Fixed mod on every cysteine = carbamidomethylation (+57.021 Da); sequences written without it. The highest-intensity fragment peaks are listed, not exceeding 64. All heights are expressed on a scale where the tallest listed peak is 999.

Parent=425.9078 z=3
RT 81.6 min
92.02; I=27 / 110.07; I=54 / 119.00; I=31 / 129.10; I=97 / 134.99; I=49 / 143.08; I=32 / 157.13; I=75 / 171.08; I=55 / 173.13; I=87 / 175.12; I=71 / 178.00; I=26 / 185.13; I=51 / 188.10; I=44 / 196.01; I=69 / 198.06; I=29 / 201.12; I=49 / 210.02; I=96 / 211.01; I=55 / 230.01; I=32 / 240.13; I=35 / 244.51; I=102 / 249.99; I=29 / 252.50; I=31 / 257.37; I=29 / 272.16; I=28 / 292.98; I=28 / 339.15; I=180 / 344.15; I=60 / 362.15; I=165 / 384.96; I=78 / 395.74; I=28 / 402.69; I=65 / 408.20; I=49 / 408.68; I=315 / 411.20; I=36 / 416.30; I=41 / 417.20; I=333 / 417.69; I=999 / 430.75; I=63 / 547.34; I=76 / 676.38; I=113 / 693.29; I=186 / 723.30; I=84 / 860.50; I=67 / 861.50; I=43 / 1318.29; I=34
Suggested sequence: NTSIAIEMIKR - 90%
Modifications: none; Calculated mass: 1274.7017 Da; Precursor error: -0.1 ppm; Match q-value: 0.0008; Measured neutral mass: 1274.702 Da; Stretches of unproven order: N1-I4, A5-I6, I9-K10
Ion assignments:
175.12	y1
188.10	a2
416.30	y3
430.75	y7++
547.34	y4
676.38	y5
860.50	y7

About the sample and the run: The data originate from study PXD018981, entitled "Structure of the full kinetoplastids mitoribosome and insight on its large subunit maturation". Species in the dataset: Leishmania tarentolae and Trypanosoma cruzi cruzi. The protein sample was treated with trypsin for digestion. These spectra were measured on Q Exactive.